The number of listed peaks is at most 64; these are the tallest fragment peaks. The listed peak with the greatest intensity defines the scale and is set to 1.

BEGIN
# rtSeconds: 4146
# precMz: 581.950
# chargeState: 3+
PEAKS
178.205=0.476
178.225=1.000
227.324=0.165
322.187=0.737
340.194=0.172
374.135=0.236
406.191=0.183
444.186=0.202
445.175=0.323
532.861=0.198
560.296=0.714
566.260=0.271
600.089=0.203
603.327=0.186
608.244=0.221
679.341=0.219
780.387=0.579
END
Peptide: QFDAYPK[GG]TLEDFR (90%)
Mods: a diglycine remnant of ubiquitin on K7; Elemental formula: C79H114N20O25; Calculated monoisotopic mass: 1742.8264 Da; Bond coverage: 5 of 12; Protein: Endoplasmic reticulum-Golgi intermediate compartment protein 3 (ERGIC3, Q9Y282); Organism: Homo sapiens
Interpreted peaks: 322.187 = y2, 560.296 = y8²⁺, 780.387 = y6, 445.175 = b4-NH3, 566.260 = y4, 374.135 = b3-NH3, 679.341 = y5, 444.186 = b4-H2O

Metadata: In terms of species, the sample is from Homo sapiens. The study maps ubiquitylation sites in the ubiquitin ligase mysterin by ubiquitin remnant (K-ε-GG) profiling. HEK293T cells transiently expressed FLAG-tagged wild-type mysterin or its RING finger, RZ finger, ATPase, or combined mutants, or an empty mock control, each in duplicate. The sample: strain: HEK293T; material: cells; extract: K-ε-GG ubiquitin remnant peptide enrichment. Cleavage enzyme: trypsin. Fragmentation by HCD; spectra measured on Orbitrap Fusion Lumos.